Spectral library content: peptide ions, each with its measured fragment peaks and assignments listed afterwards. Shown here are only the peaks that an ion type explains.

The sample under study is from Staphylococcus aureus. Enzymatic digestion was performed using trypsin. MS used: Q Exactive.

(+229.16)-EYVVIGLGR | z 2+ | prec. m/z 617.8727
m/z=720.412, ab=999, assignment=b4
m/z=621.344, ab=837, assignment=b3
m/z=230.170, ab=579, assignment=whole tag
m/z=890.518, ab=549, assignment=b6
m/z=876.529, ab=540, assignment=y8
m/z=175.119, ab=507, assignment=y1
m/z=359.212, ab=443, assignment=b1
m/z=522.276, ab=421, assignment=b2
m/z=215.114, ab=260, assignment=y2-NH3
m/z=331.217, ab=257, assignment=a1
m/z=158.092, ab=249, assignment=y1-NH3
m/z=833.496, ab=243, assignment=b5
m/z=614.398, ab=208, assignment=y6
m/z=713.466, ab=191, assignment=y7
m/z=112.087, ab=172, assignment=imm R-NH3
m/z=515.331, ab=153, assignment=y5
m/z=402.246, ab=152, assignment=y4
m/z=593.349, ab=144, assignment=a3
m/z=385.219, ab=125, assignment=y4-NH3
m/z=494.281, ab=109, assignment=a2
m/z=232.140, ab=83, assignment=y2
m/z=328.198, ab=78, assignment=y3-NH3
m/z=498.303, ab=77, assignment=y5-NH3
m/z=692.417, ab=76, assignment=a4
m/z=263.139, ab=76, assignment=internal YV
m/z=171.113, ab=72, assignment=internal IG
m/z=362.207, ab=69, assignment=internal YVV
m/z=1003.603, ab=61, assignment=b7
m/z=143.118, ab=55, assignment=internal IG-CO
m/z=270.181, ab=51, assignment=internal VIG
m/z=136.076, ab=45, assignment=imm Y
m/z=345.224, ab=41, assignment=y3
m/z=157.108, ab=40, assignment=y1-H2O
m/z=805.503, ab=34, assignment=a5
m/z=235.144, ab=31, assignment=internal YV-CO
m/z=597.371, ab=30, assignment=y6-NH3
m/z=975.608, ab=26, assignment=a7
m/z=102.055, ab=25, assignment=imm E
Match probability: 0.99